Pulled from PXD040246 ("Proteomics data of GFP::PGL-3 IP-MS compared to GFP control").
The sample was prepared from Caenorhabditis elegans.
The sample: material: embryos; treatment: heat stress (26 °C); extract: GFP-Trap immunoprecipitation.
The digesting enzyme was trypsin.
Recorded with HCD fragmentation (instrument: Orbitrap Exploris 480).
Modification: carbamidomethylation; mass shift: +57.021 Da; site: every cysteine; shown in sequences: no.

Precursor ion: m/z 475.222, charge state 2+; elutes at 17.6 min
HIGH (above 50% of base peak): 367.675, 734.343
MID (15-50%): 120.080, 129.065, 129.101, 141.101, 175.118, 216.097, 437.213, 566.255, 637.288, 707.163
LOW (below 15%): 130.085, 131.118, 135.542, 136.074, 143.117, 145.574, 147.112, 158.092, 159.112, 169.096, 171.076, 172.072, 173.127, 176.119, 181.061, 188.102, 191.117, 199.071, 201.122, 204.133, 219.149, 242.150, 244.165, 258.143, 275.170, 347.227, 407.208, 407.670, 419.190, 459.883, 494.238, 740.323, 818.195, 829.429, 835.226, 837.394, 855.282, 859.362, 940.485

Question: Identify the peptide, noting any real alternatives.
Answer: TNPAEFDR 0.99

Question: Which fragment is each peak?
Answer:
734.34 → y6+
367.68 → y6++
175.12 → y1+
637.29 → y5+
216.10 → b2+
566.26 → y4+
120.08 → imm F
141.10 → internal-PA-CO
437.21 → y3+
169.10 → internal-PA
199.07 → b2-NH3+
188.10 → a2+
158.09 → y1-NH3+
176.12 → y1+ 13C

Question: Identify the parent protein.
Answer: AUDH_Cupin domain-containing protein (CELE_F36D3.1, O45458), residues 377 to 384.